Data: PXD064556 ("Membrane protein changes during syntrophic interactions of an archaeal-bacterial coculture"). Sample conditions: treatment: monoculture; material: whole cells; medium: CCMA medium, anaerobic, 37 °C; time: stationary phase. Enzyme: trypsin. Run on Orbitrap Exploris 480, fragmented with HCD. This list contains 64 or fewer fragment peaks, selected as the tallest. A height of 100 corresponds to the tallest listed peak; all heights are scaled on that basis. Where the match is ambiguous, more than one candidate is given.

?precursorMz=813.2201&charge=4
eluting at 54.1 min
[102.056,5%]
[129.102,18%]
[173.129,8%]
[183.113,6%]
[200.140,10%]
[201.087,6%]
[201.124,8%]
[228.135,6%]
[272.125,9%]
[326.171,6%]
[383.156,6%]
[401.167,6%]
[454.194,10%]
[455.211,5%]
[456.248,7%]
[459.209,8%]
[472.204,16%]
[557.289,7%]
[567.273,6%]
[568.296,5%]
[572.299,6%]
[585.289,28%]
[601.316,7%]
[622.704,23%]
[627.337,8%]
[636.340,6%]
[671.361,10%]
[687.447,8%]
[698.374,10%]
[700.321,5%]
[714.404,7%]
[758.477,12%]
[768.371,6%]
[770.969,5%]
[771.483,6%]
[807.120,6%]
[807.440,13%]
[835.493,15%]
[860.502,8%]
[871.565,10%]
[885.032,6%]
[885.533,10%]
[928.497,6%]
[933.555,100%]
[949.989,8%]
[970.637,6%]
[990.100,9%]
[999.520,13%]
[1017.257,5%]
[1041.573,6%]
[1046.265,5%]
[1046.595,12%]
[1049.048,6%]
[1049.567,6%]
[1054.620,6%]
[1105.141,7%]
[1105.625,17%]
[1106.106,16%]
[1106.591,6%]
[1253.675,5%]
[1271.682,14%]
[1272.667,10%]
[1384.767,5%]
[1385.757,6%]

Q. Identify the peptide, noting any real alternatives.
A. LSEELVKELTELPVEELAEKVIAGEIKIK [high, 99%]

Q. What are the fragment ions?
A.
102.056: immonium E
129.102: y1-H2O
173.129: a2
183.113: b2-H2O
201.087: int(AE)
201.124: b2
326.171: int(PVE)
456.248: b8-NH3++
459.209: b4
568.296: int(PVEEL)
572.299: b5
622.704: y17+++
627.337: b11-H2O++
636.340: b11++
671.361: b6
687.447: y6
758.477: y7
770.969: y14++
835.493: y15++
860.502: y23+++
871.565: y8
885.032: y16++
885.533: y16++ M+1
928.497: b8
933.555: y17++
970.637: y9
990.100: y18++
1017.257: y27+++
1041.573: b9
1046.265: y28+++
1046.595: y28+++ M+1
1054.620: y19++
1105.141: y20++
1253.675: b11-H2O
1271.682: b11
1384.767: b12

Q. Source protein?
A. Large ribosomal subunit protein uL30 (rpl30, Q6LXD2, Methanococcus maripaludis), residues 79 to 107.